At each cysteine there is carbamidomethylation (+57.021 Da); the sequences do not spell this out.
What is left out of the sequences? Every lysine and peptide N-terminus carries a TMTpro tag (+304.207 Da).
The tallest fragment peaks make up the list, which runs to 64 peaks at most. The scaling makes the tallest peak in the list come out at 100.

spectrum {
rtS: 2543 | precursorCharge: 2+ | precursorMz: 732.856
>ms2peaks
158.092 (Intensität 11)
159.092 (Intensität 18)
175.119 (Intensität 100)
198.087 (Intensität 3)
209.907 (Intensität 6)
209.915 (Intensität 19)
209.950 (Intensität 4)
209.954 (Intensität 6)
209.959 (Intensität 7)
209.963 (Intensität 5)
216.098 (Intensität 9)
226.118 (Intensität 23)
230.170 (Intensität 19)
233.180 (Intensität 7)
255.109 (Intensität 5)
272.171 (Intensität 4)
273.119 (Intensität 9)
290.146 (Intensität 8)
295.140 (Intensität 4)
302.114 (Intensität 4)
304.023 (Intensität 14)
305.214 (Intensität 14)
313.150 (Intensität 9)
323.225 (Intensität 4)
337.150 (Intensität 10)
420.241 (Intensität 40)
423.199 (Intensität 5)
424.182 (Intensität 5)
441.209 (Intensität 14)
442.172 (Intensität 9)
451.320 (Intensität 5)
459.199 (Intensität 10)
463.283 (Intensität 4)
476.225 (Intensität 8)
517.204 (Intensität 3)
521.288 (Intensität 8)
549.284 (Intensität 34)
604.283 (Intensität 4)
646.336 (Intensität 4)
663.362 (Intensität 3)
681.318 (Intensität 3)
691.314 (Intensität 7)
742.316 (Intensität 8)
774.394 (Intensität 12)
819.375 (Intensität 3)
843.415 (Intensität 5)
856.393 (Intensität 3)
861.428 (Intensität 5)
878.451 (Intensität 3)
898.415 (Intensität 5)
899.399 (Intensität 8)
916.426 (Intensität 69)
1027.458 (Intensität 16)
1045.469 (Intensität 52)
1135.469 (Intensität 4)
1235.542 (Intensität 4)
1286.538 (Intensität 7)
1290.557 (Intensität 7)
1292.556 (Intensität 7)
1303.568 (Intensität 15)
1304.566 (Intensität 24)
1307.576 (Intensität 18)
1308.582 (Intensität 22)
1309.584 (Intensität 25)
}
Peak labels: {"y1-NH3": 158.092, "imm W": 159.092, "y1": 175.119, "int QS-H2O": 198.087, "int QS": 216.098, "int PQ": 226.118, "y2-NH3": 273.119, "y2": 290.146, "int PQS-H2O": 295.140, "int WD": 302.114, "whole tag": 305.214, "int PQS": 313.150, "b1": 420.241, "int PQSQ": 441.209, "y3-NH3": 459.199, "y3": 476.225, "int SQWD": 517.204, "a2": 521.288, "b2": 549.284, "y4": 604.283, "b3": 646.336, "y5": 691.314, "int PQSQWD": 742.316, "b4": 774.394, "y6": 819.375, "b5-H2O": 843.415, "b5": 861.428, "y7-H2O": 898.415, "y7-NH3": 899.399, "y7": 916.426, "y8-H2O": 1027.458, "y8": 1045.469}
Putative peptide: DEPQSQWDR
Probability correct: 99%
Mods: only the fixed ones
Share of listed intensity explained: 65%
Bonds covered: 8 of 8
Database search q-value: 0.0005
Peptide ends: one end was not made by the enzyme
Residues the ladder does not order: none

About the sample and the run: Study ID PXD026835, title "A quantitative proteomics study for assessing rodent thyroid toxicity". Organism: Rattus norvegicus. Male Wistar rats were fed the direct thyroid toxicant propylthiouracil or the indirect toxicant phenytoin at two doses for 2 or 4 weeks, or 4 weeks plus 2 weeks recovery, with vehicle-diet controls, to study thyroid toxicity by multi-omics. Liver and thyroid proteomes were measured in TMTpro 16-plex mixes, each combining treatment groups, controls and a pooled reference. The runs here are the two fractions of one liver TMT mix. Sample conditions: strain: Wistar (RjHan:WI), male; material: liver; fraction: 2. Enzyme used for proteolysis: trypsin. Acquisition details: instrument Q Exactive HF, fragmentation HCD.